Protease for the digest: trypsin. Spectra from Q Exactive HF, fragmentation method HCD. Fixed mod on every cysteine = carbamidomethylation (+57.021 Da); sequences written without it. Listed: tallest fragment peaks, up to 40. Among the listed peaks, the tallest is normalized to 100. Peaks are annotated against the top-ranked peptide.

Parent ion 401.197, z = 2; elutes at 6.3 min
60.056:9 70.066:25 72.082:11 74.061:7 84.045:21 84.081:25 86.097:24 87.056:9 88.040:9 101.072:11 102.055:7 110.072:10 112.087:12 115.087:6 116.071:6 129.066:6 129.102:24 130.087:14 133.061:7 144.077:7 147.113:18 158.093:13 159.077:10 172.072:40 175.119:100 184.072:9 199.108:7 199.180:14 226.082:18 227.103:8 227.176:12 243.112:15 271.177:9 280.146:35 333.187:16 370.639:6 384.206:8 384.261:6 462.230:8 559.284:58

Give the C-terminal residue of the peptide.
Residue: arginine (R).

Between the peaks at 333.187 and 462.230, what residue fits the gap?
With a residue mass of 129.043, glutamate (E) matches the gap of 129.043.

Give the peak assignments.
{"175.119": "y1 +R", "333.187": "y3 +AS", "462.230": "y4 +E", "559.284": "y5 +P", "280.146": "y5(2+)", "172.072": "b2 +NG", "243.112": "b3 +A", "158.093": "y1-17", "226.082": "b3-17", "87.056": "a1", "144.077": "a2", "101.072": "internal GA-28", "129.066": "internal GA", "159.077": "internal AS", "199.108": "internal PE-28", "227.103": "internal PE", "70.066": "imm. P", "84.045": "imm. E-18", "102.055": "imm. E", "112.087": "imm. R-17"}

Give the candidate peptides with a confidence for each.
NGAPEASR (0.98)

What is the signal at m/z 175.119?
What appears at m/z 175.119 is y1, namely the last residue (R), charge 1+.

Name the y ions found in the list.
y1, y3, y4 and y5.

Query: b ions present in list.
b2 and b3.

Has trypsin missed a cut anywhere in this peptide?
Count: 0.